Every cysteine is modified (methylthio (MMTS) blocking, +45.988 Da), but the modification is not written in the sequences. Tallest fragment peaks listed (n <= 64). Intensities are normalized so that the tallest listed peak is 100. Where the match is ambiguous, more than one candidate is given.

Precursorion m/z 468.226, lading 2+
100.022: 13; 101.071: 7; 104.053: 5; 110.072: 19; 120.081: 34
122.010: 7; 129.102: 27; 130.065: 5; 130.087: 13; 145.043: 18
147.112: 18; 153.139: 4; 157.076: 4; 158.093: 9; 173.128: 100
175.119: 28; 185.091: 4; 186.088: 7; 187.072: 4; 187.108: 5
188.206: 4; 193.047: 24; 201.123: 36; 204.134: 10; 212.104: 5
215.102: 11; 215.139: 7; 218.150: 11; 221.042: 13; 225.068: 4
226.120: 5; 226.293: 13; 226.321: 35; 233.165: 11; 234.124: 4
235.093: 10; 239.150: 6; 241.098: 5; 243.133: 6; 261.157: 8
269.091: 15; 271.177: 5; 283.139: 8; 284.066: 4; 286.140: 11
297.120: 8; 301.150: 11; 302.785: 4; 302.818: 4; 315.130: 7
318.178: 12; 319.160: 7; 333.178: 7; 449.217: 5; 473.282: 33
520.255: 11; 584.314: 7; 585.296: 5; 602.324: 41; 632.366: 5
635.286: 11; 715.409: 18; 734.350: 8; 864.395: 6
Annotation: 101.071 (Imm-Q) | 158.093 (y1-NH3) | 175.119 (y1) | 193.047 (a2) | 221.042 (b2) | 271.177 (y2-NH3) | 297.120 (internal EGQ-H2O) | 315.130 (internal EGQ) | 473.282 (y4) | 584.314 (y5-H2O) | 585.296 (y5-NH3) | 602.324 (y5) | 715.409 (y6)
Peptide matches: {"ACIEGQLR": "99%"}
PTMs: only the fixed ones | Theoretical neutral mass: 934.4365 Da | Share of listed intensity explained: 25% | Cleavages seen: 4 of 7 | Protein: Tonsoku-like protein (TONSL, Q96HA7) | Organism: Homo sapiens | Measured neutral mass: 934.437 Da | Order taken from the database: A1-C2, G5-L7

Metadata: Sampled organism(s): Homo sapiens. The protease used was trypsin. Instrument: Q Exactive HF-X.